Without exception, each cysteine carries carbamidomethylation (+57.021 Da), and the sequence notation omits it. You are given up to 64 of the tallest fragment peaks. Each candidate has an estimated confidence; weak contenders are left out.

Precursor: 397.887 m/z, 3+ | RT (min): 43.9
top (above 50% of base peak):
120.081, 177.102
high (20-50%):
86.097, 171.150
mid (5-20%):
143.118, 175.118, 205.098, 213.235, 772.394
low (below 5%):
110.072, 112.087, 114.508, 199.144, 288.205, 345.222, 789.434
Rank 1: GFVVTDERLR (confidence 0.90)
PTMs: none | Calculated monoisotopic mass: 1190.6408 Da | Explained intensity: 90% | Backbone bonds with an ion: 4 of 9 | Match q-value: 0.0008 | Measured neutral mass: 1190.639 Da
Peak labels:
175.118 y_1
288.205 y_2
789.434 y_6
205.098 b_2
772.394 y_6-NH3
177.102 a_2
171.150 VV-CO internal
199.144 VV internal
86.097 immonium L/I
112.087 immonium R-NH3
120.081 immonium F

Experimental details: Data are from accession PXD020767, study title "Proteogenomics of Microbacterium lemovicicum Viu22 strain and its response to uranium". The sample material stems from Microbacterium sp. LEw-1055. Shotgun proteomics of the bacterium Microbacterium lemovicicum Viu22 exposed to 10 µM uranyl nitrate versus an untreated control, sampled at 30 min, 4 h and 24 h. Proteins were identified against a database derived from the strain's complete genome. Experimental condition: strain: Viu22. Proteolysis: trypsin. Acquisition was done on Q Exactive HF.